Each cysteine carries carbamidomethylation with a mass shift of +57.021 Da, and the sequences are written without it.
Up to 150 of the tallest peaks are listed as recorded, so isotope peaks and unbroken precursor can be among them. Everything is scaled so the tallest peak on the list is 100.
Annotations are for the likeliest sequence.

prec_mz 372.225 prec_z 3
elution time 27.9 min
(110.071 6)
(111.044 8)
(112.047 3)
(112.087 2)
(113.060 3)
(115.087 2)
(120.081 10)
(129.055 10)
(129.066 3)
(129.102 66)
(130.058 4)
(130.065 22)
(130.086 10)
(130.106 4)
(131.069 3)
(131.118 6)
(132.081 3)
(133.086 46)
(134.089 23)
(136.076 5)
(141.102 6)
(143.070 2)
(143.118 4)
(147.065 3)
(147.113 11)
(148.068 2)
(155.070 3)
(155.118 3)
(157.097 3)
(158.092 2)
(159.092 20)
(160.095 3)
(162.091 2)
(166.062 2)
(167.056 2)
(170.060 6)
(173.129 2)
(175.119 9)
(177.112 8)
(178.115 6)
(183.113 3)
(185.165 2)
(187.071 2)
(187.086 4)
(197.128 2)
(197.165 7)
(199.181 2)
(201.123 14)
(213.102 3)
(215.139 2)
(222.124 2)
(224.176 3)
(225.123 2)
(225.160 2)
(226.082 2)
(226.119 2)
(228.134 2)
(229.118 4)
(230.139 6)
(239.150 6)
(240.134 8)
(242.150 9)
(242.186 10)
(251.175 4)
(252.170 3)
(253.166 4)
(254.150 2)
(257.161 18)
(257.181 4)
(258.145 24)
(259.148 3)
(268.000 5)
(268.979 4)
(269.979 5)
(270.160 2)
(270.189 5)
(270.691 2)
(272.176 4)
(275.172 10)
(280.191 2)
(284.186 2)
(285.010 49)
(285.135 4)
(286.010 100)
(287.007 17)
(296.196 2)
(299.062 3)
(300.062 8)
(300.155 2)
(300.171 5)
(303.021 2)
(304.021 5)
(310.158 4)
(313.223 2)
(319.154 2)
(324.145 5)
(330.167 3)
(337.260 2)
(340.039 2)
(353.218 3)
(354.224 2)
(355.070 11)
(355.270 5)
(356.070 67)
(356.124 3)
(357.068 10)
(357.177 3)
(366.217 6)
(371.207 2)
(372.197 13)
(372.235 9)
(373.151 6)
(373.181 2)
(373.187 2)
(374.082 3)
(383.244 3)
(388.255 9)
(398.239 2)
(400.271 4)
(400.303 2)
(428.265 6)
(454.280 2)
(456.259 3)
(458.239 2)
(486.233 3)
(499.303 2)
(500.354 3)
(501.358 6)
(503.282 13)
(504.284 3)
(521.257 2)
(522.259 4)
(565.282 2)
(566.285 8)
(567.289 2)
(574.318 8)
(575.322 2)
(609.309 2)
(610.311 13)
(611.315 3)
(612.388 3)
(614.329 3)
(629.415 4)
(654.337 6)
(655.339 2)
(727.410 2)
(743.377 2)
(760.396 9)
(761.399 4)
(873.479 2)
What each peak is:
147.113 y(1) +K
275.172 y(2) +Q
388.255 y(3) +I
503.282 y(4) +D
574.318 y(5) +A
760.396 y(6) +W
873.479 y(7) +I
242.186 b(2) +LK
355.270 b(3) +I
612.388 b(5) +WA
727.410 b(6) +D
129.102 y(1)-18
130.086 y(1)-17
257.161 y(2)-18
258.145 y(2)-17
743.377 y(6)-17
224.176 b(2)-18
225.160 b(2)-17
337.260 b(3)-18
366.217 p-18^3
159.092 immonium W
160.095 immonium W+i
259.148 y(2)-17+i
504.284 y(4)+i
575.322 y(5)+i
761.399 y(6)+i
Ranking: {"LKIWADIQK": "99%"}
Modified residues: none | Calculated monoisotopic mass: 1113.6546 Da | Backbone bonds with an ion: 7 of 8 | Observed mass: 1113.653 Da | Order not shown by the fragments: L1-K2

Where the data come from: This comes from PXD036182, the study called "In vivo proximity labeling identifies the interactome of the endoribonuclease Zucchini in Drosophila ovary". Sample origin: Drosophila melanogaster. Sample details: material: ovary; genotype: transgenic Zucchini-TurboID; treatment: bait: Zucchini-TurboID; extract: streptavidin-enriched biotinylated peptides. Peptides were produced with trypsin as the protease. How were the spectra acquired? On Orbitrap Eclipse, using HCD.